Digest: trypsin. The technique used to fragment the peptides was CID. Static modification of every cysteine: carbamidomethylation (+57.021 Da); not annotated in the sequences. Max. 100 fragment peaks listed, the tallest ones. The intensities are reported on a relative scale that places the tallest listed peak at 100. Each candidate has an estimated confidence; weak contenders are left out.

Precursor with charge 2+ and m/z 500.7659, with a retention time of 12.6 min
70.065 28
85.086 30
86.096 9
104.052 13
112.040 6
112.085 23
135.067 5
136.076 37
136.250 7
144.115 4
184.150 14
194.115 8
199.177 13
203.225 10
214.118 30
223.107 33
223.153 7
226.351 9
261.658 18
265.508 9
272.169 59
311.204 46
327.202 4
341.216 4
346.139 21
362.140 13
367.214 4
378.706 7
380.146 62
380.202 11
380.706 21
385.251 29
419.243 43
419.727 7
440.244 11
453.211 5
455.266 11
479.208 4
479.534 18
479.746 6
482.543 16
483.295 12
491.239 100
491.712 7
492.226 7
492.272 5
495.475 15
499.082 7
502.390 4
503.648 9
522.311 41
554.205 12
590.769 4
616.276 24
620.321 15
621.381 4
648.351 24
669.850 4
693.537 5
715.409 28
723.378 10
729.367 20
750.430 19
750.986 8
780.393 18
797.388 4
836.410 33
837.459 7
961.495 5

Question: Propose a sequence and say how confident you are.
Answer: YSEVHLPR (99%)

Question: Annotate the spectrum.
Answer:
70.065  P immonium
86.096  L/I immonium
112.085  R-NH3 immonium
136.076  Y immonium
223.107  a2
261.658  y4 2+
272.169  y2
362.140  b3-H2O
380.146  b3
385.251  y3
453.211  int SEVH
479.208  b4
522.311  y4
616.276  b5
621.381  y5
729.367  b6
750.430  y6
837.459  y7

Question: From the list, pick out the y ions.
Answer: y2, y3, y4, y5, y6 and y7.

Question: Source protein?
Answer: Sperm microtubule inner protein 10 (SPMIP10, A0A9L0TFL8), residues 45 to 52.

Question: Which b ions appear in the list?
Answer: b3, b4, b5 and b6.